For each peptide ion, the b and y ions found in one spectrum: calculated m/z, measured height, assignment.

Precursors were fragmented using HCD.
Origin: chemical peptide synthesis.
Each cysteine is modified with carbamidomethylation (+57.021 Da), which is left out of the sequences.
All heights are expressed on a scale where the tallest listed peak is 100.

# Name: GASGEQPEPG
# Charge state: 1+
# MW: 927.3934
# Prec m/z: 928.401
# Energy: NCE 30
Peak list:
173.092;100(y2) 399.187;59(y4) 402.162;39(b5)
527.246;15(y5) 530.221;27(b6) 756.316;31(b8)

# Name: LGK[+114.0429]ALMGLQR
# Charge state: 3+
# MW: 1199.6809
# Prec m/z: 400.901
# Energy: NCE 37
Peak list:
171.113;11(b2) 175.119;32(y1) 303.178;21(y2)
413.251;8(b3) 416.262;11(y3) 473.283;100(y4)
484.288;12(b4) 597.372;6(b5) 604.324;41(y5)
717.408;11(y6) 788.445;14(y7)

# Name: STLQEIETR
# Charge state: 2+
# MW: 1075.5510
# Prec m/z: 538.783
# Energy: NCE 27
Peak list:
175.119;5(y1) 189.087;35(b2) 259.650;1(y4++)
276.167;23(y2) 302.171;6(b3) 388.201;14(y6++)
405.209;29(y3) 430.230;9(b4) 444.743;44(y7++)
495.267;4(y8++) 518.293;44(y4) 559.272;8(b5)
647.336;100(y5) 672.356;2(b6) 775.394;97(y6)
888.479;46(y7)

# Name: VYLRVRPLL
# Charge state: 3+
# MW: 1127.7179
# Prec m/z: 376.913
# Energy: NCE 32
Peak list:
132.102;4(y1) 263.139;2(b2) 342.239;3(y3)
377.258;14(y6++) 433.800;27(y7++) 498.340;3(y4)
515.332;100(y8++) 597.408;8(y5)

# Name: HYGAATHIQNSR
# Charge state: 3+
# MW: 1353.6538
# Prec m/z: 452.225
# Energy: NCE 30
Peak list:
175.119;8(y1) 262.151;4(y2) 301.130;41(b2)
309.172;3(y5++) 358.151;1(b3) 369.670;37(b7++)
376.194;20(y3) 377.701;40(y6++) 426.212;5(b8++)
428.225;16(y7++) 429.188;7(b4) 463.744;12(y8++)
490.241;7(b9++) 499.262;9(y9++) 500.225;12(b5)
504.252;100(y4) 527.773;78(y10++) 547.262;2(b10++)
590.778;1(b11++) 601.273;38(b6) 609.305;71(y11++)
617.337;95(y5) 738.332;10(b7) 754.395;34(y6)
855.443;18(y7) 926.480;7(y8) 997.517;1(y9)
1054.539;2(y10)

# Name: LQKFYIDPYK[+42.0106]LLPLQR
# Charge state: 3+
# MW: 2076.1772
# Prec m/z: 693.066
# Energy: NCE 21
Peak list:
175.119;3(y1) 242.150;6(b2) 257.161;11(y4++)
303.178;1(y2) 313.703;6(y5++) 370.245;3(b3)
416.262;1(y3) 454.747;3(b7++) 455.298;11(y7++)
503.274;3(b8++) 513.314;100(y4) 517.313;2(b4)
536.829;3(y8++) 584.805;5(b9++) 585.356;34(y9++)
626.398;40(y5) 642.869;15(y10++) 669.858;55(b10++)
680.377;4(b5) 699.411;1(y11++) 726.400;51(b11++)
739.482;53(y6) 780.943;2(y12++) 782.942;33(b12++)
793.461;14(b6) 854.477;3(y13++) 908.488;19(b7)
909.588;15(y7) 918.525;11(y14++) 952.040;2(b15++)
982.554;2(y15++) 1072.651;2(y8) 1168.604;7(b9)
1169.704;3(y9) 1338.709;4(b10) 1451.793;5(b11)
1564.877;4(b12)

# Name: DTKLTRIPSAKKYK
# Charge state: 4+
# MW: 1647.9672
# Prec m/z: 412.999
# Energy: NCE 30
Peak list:
147.113;12(y1) 217.082;17(b2) 219.639;8(y3++)
283.687;8(y4++) 310.176;25(y2) 358.208;8(b6++)
397.912;12(y10+++) 411.248;17(y7++) 414.751;12(b7++)
435.606;79(y11+++) 438.271;25(y3) 447.273;17(b12+++)
478.305;100(y12+++) 501.628;21(b13+++) 506.793;12(b9++)
511.987;25(y13+++) 542.311;8(b10++) 566.366;12(y4)
596.364;21(y10++) 606.359;8(b11++) 637.403;4(y5)
652.906;50(y11++)

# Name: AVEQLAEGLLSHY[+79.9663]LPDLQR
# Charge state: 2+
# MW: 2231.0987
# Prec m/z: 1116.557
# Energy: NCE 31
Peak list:
171.113;16(b2) 175.119;24(y1) 300.155;16(b3)
303.178;13(y2) 416.262;76(y3) 428.214;34(b4)
531.289;4(y4) 541.298;30(b5) 604.777;4(y9++)
612.335;24(b6) 628.341;98(y5) 661.319;5(y10++)
741.425;46(y6) 746.371;29(y12++) 798.399;28(b8)
810.893;14(y13++) 846.411;36(y14++) 902.953;18(y15++)
911.483;24(b9) 966.983;4(y16++) 984.455;38(y7)
1024.567;9(b10) 1031.504;22(y17++) 1111.599;5(b11)
1121.514;50(y8) 1208.546;100(y9) 1248.658;5(b12)
1321.630;57(y10) 1434.714;13(y11) 1491.736;62(y12)
1604.772;23(b14) 1620.778;12(y13) 1691.815;20(y14)
1816.852;5(b16)

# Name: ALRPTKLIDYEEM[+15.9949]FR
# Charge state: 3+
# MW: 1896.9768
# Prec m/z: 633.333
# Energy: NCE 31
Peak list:
175.119;13(y1) 185.128;7(b2) 322.187;10(y2)
334.216;10(b6++) 341.230;34(b3) 390.758;100(b7++)
445.689;9(y6++) 447.300;60(b8++) 469.223;12(y3)
504.814;63(b9++) 539.330;21(b5) 559.745;3(y8++)
586.345;10(b10++) 598.265;40(y4) 650.867;6(b11++)
667.425;97(b6) 715.388;4(b12++) 727.308;47(y5)
779.385;4(y12++) 780.509;60(b7) 788.906;3(b13++)
890.371;59(y6) 893.593;7(b8) 1005.398;84(y7)
1008.620;7(b9) 1118.482;21(y8) 1231.566;3(y9)

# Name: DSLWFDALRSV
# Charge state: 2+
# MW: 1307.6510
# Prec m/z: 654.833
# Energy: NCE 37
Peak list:
118.086;4(y1) 203.066;28(b2) 205.118;12(y2)
273.174;1(y5++) 316.150;12(b3) 361.219;21(y3)
474.303;13(y4) 502.230;10(b4) 545.341;84(y5)
649.298;2(b5) 660.367;60(y6) 807.436;100(y7)
993.515;48(y8) 1106.599;4(y9)